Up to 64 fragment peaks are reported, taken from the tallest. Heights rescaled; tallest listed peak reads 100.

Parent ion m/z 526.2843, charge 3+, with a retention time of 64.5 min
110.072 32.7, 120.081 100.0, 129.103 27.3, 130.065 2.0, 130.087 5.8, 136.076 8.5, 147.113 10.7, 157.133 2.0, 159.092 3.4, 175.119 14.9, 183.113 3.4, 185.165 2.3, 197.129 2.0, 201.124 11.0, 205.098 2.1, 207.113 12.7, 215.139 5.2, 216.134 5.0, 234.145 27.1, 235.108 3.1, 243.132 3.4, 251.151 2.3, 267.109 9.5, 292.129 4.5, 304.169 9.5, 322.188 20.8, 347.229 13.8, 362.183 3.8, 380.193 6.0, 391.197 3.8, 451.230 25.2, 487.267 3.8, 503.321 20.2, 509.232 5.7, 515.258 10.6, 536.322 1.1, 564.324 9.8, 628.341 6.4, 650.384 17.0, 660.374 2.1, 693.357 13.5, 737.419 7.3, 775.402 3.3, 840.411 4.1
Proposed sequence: AIHELEFSFGVISK, 99%
Mods: none | Elemental formula: C74H113N17O21 | Precursor error: +0.9 ppm | Intensity explained: 83% | Cleavages seen: 9 of 13 | Neutral mass: 1575.831 Da | Order not fixed by the main ion series: A1-H3, L5-E6, G10-V11
Annotated peaks:
110.072 32.7 (imm. H), 120.081 100.0 (imm. F), 129.103 27.3 (y1-18), 130.065 2.0 (unassigned), 130.087 5.8 (y1-17), 136.076 8.5 (unassigned), 147.113 10.7 (y1), 157.133 2.0 (a2), 159.092 3.4 (unassigned), 175.119 14.9 (unassigned), 183.113 3.4 (int IS-18), 185.165 2.3 (unassigned), 197.129 2.0 (unassigned), 201.124 11.0 (int IS), 205.098 2.1 (int FG), 207.113 12.7 (int FS-28), 215.139 5.2 (y4-17^2), 216.134 5.0 (y2-18), 234.145 27.1 (y2), 235.108 3.1 (int FS), 243.132 3.4 (int EL), 251.151 2.3 (int IH), 267.109 9.5 (int HE), 292.129 4.5 (int SFG), 304.169 9.5 (unassigned), 322.188 20.8 (b3), 347.229 13.8 (y3), 362.183 3.8 (int IHE-18), 380.193 6.0 (int IHE), 391.197 3.8 (int SFGV), 451.230 25.2 (b4), 487.267 3.8 (unassigned), 503.321 20.2 (y5), 509.232 5.7 (int HELE), 515.258 10.6 (unassigned), 536.322 1.1 (unassigned), 564.324 9.8 (unassigned), 628.341 6.4 (unassigned), 650.384 17.0 (y6), 660.374 2.1 (unassigned), 693.357 13.5 (b6), 737.419 7.3 (y7), 775.402 3.3 (unassigned), 840.411 4.1 (unassigned)

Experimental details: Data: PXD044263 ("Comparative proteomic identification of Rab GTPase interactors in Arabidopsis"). Sample: Arabidopsis thaliana. Recorded for this sample: strain: Col-0; material: roots; treatment: naphthyl acetic acid; dose: 5 µM; time: 3 days after treatment (17 days growth); medium: 0.3x Murashige and Skoog, 1% sucrose, liquid; extract: anti-GFP co-immunoprecipitation of crosslinked microsomes. The sample was digested using trypsin. The experiment used Q Exactive as its mass spectrometer.